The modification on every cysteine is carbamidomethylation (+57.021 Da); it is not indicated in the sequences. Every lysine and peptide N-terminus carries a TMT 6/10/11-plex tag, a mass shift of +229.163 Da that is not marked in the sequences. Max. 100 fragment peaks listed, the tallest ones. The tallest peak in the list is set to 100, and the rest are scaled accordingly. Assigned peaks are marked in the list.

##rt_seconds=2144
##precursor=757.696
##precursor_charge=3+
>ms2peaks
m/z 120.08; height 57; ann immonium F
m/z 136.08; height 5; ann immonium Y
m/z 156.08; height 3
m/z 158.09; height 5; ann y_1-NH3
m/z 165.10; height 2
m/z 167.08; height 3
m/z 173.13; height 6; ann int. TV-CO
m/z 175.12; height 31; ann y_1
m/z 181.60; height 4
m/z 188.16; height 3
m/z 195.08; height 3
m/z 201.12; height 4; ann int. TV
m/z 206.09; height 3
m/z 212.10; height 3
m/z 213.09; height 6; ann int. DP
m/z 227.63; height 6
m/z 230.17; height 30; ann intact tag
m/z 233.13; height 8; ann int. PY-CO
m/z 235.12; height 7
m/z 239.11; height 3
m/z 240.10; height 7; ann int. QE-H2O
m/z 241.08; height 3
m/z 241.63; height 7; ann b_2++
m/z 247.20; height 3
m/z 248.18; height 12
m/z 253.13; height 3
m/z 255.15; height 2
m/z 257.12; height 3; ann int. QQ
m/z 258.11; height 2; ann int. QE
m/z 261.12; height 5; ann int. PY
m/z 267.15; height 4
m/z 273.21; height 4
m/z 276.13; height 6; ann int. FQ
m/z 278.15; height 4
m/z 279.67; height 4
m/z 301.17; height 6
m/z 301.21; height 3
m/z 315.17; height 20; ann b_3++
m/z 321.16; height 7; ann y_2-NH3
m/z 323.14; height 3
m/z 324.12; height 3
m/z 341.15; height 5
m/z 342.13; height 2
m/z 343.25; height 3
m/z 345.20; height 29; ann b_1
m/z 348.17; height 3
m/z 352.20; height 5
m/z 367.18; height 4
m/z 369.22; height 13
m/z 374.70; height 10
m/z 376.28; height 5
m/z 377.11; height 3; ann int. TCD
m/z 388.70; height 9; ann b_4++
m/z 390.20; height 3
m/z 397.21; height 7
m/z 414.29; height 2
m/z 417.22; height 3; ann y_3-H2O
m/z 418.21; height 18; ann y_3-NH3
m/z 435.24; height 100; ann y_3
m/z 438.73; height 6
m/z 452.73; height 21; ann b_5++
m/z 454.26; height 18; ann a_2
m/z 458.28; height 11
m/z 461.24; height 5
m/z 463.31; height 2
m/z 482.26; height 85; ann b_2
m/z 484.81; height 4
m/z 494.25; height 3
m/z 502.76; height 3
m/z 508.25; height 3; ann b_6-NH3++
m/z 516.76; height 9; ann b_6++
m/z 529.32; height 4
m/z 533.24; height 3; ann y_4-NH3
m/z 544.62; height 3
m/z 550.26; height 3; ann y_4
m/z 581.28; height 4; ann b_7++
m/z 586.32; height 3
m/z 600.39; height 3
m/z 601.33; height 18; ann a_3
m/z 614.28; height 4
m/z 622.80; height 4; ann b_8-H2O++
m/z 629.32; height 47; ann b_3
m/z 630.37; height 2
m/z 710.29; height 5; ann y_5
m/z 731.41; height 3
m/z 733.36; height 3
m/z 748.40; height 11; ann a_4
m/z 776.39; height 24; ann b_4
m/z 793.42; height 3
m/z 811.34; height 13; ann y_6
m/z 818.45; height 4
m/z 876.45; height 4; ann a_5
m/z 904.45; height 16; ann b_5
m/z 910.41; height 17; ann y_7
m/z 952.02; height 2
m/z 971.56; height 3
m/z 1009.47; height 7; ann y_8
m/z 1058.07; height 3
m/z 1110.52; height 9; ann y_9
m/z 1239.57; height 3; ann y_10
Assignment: DHFFQQETVVTCDPYR - 99%
PTMs: only the fixed ones | Elemental formula: C98[13C]4H148N25[15N]O31S | Monoisotopic mass: 2270.0629 Da | Cleavages seen: 14 of 15 | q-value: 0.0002 | Species: Rattus norvegicus | Residues whose order the peaks leave open: P14-Y15

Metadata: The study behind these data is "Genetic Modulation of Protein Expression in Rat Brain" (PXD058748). Sampled organism(s): Rattus norvegicus. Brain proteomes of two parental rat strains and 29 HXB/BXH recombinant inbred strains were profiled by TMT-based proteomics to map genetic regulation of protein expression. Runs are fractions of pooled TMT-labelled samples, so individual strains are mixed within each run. Sample conditions: material: whole brain. Digestion: trypsin. MS2 spectra: HCD, acquired on Orbitrap Fusion.